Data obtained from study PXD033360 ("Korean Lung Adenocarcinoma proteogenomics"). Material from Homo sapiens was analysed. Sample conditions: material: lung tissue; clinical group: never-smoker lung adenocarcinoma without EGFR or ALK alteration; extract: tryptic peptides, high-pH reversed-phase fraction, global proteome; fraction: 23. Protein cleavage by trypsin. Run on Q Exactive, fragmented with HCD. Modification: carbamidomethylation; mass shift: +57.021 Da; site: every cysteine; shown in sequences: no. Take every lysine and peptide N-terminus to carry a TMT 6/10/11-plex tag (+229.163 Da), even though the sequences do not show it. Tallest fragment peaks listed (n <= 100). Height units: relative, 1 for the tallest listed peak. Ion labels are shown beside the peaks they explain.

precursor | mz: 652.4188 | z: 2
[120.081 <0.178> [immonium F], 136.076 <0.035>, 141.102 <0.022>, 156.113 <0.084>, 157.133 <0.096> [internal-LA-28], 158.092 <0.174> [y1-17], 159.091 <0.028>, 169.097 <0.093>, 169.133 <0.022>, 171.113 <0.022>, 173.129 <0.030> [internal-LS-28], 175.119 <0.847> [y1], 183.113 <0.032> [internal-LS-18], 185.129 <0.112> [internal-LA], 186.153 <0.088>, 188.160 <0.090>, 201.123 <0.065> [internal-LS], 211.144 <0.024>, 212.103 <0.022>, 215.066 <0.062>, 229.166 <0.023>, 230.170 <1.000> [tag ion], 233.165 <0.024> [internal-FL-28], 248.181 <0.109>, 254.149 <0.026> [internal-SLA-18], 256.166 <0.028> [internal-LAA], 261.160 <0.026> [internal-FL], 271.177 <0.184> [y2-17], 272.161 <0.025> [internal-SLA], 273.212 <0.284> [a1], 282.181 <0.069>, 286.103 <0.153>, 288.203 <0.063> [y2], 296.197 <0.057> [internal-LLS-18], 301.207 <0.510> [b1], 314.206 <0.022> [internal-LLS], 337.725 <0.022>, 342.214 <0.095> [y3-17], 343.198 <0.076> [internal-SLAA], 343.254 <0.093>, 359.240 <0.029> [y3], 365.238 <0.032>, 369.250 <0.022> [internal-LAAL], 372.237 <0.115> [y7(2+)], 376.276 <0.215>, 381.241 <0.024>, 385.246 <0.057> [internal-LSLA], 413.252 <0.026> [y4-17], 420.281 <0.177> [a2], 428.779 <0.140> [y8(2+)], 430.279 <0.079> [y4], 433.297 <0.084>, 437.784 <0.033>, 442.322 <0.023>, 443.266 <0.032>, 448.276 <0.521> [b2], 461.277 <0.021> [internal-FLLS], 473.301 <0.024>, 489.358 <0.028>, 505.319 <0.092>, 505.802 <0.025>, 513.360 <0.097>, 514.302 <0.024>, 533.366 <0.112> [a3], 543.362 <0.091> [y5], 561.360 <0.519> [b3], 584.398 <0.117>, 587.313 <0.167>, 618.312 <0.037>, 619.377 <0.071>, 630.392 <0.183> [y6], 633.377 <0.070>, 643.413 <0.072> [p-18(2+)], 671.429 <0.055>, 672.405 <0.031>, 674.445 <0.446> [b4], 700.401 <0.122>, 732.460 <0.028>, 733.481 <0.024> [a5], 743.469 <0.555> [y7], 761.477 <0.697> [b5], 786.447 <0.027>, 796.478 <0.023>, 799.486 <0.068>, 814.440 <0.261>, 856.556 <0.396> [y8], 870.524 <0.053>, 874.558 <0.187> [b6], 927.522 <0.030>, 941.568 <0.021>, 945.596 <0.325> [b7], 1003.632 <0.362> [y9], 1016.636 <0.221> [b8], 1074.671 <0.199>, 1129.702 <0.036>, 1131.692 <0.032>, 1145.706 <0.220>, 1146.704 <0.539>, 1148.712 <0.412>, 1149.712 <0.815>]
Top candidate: AFLLSLAALR - confident
PTMs: only the fixed ones; Chemical formula: C59[13C]4H107N14[15N]O14; Calculated monoisotopic mass: 1302.8226 Da; Mass error: +0.3 ppm; Intensity explained: 64%; Backbone bonds with an ion: 9 of 9; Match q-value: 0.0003; From protein: 5'-3' exonuclease PLD3 (PLD3, Q8IV08); Neutral mass: 1302.823 Da